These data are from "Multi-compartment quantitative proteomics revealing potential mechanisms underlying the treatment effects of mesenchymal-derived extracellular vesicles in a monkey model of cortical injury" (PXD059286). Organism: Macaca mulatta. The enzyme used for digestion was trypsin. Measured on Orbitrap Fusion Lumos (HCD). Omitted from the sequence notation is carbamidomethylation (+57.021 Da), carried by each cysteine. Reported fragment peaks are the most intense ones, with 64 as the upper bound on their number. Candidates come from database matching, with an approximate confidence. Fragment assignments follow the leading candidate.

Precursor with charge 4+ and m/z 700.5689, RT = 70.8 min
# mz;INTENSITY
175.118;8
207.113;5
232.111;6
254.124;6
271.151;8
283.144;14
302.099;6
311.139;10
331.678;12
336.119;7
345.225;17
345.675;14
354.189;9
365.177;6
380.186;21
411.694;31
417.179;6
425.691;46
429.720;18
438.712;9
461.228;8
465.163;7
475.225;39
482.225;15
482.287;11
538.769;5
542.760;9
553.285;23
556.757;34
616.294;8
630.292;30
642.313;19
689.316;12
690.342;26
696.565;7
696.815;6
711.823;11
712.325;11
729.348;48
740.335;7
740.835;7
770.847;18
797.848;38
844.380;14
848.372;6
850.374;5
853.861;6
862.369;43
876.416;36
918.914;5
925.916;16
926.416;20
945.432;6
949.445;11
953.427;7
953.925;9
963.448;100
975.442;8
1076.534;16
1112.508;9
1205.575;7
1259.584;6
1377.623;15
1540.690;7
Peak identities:
  175.118 y1
  345.225 y3
  482.287 y4
  642.313 y5
  729.348 y6
  365.177 y6^2
  876.416 y7
  438.712 y7^2
  963.448 y8
  482.225 y8^2
  1076.534 y9
  538.769 y9^2
  1205.575 y10
  1377.623 y12
  689.316 y12^2
  1540.690 y13
  770.847 y13^2
  844.380 y14^2
  925.916 y15^2
  975.442 y16^2
  271.151 b2
  553.285 b5
  690.342 b6
  345.675 b6^2
  850.374 b7
  425.691 b7^2
  949.445 b8
  475.225 b8^2
  1112.508 b9
  556.757 b9^2
  1259.584 b10
  630.292 b10^2
  711.823 b11^2
  740.335 b12^2
  797.848 b13^2
  862.369 b14^2
  918.914 b15^2
  712.325 y6-NH3
  945.432 y8-H2O
  254.124 b2-NH3
  417.179 b7-NH3^2
  853.861 b14-NH3^2
  953.427 b16-H2O^2
  283.144 internal-YF-CO
  302.099 internal-GDE
  311.139 internal-YF
  336.119 internal-YGD
  465.163 internal-YGDE
  740.835 b12^2 isotope
  926.416 y15^2 isotope
  953.925 b16-H2O^2 isotope
Peptide matches:
1) NRPANHCVYFYGDEISFSCHGIR: 0.99
PTMs: only the fixed ones; Molecular formula: C122H175N37O36S2; Calculated mass: 2798.2442 Da; Precursor mass error: +0.8 ppm; Share of listed intensity explained: 85%; Backbone bonds with an ion: 18 of 22; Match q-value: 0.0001; Residues the ladder does not order: N1-R2, P3-N5, G21-I22